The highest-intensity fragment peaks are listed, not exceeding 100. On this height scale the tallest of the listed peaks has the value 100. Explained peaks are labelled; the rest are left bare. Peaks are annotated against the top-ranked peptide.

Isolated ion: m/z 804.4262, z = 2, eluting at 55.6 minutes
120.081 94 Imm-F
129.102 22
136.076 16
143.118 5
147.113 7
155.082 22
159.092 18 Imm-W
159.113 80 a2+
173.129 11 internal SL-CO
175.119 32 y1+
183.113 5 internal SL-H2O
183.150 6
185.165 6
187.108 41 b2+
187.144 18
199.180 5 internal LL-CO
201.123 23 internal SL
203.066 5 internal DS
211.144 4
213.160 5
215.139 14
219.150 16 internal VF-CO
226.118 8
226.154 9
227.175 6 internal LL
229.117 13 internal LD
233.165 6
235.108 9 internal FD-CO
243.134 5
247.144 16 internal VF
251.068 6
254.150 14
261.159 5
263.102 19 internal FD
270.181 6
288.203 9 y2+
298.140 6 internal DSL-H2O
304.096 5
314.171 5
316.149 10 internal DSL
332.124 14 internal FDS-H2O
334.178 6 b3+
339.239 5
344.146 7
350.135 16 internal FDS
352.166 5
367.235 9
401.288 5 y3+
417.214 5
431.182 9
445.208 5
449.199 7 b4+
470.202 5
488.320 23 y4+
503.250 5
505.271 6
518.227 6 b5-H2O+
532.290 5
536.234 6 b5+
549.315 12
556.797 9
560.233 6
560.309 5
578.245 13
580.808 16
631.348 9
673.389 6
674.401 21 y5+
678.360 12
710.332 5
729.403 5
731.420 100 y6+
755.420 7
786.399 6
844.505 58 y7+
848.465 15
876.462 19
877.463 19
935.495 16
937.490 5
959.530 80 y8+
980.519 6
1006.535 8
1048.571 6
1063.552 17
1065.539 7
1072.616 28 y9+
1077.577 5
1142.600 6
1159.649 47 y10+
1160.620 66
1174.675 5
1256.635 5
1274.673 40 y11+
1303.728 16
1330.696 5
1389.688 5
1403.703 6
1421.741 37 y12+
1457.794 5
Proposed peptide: SVFDSLDIGWSLLR
Est. probability: 0.99
Next best: none in contention
Modified residues: none; Chemical formula: C74H114N18O22; Intensity explained: 60%; Residues the ladder does not order: S1-V2

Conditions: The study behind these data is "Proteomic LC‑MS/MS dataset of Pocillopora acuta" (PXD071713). The material is from Pocillopora acuta. The sample: material: whole larvae (pool of 10); time: stage 4 settler. Digest: trypsin. Acquisition details: instrument Q Exactive HF, fragmentation HCD.